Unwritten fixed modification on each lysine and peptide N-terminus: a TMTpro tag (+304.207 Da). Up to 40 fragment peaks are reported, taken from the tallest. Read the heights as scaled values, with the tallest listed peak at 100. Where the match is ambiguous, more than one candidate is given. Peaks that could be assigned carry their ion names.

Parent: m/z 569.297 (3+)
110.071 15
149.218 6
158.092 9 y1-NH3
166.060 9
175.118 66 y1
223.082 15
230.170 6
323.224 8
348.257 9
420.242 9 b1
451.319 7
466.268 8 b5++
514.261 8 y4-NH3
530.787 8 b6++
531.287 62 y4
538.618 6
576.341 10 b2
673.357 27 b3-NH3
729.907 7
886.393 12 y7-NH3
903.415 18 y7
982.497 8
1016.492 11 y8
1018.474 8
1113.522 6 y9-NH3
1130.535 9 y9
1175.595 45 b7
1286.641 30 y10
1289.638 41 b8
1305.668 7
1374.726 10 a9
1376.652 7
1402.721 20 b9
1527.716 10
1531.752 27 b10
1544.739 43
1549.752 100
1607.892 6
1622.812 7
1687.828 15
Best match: DRNLQEDNLER (confident)
Calculated monoisotopic mass: 1704.8716 Da
Matched intensity: 59%
Source protein: Transmembrane emp24 domain-containing protein 1 (Tmed1, Q3V009)
Protein positions: 182-192
Species: Mus musculus
Measured neutral mass: 1704.869 Da

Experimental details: The sample under study is from Mus musculus. Sample conditions: strain: C57BL/6J; genotype: wild type; mixed in run: ages 6, 15, 24 and 30 months. Proteolysis: trypsin. MS instrument: Orbitrap Fusion Lumos.